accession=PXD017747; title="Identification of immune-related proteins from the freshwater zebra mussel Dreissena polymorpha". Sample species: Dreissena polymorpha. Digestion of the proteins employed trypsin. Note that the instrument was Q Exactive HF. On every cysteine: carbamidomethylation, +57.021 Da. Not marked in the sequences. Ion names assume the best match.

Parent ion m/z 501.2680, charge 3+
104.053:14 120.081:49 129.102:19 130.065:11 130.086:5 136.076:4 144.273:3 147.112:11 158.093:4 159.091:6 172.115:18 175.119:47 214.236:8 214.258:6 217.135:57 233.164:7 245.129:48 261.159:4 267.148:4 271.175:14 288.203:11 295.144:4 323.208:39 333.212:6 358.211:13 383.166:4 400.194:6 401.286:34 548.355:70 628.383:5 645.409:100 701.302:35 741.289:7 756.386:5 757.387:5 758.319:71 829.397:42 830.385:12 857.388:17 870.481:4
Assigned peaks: 120.081 immonium F, 158.093 y1-NH3, 159.091 immonium W, 175.119 y1, 217.135 int(PF-CO), 233.164 int(FI-CO), 245.129 int(PF), 261.159 int(FI), 271.175 y2-NH3, 288.203 y2, 323.208 y5²⁺, 358.211 int(PFI), 383.166 b3-NH3, 400.194 b3, 401.286 y3, 548.355 y4, 628.383 y5-NH3, 645.409 y5, 701.302 b5, 741.289 b6-NH3, 758.319 b6, 829.397 a7, 857.388 b7
Best hit: NERWDGVPFILR
P(correct): 0.99
Other contenders: none
Modifications: none
Formula: C69H104N20O18
Mass error: -1.0 ppm
Share of listed intensity explained: 83%
Cleavages seen: 8 of 11
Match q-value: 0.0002
Measured neutral mass: 1500.782 Da
Residues the ladder does not order: N1-R3, W4-D5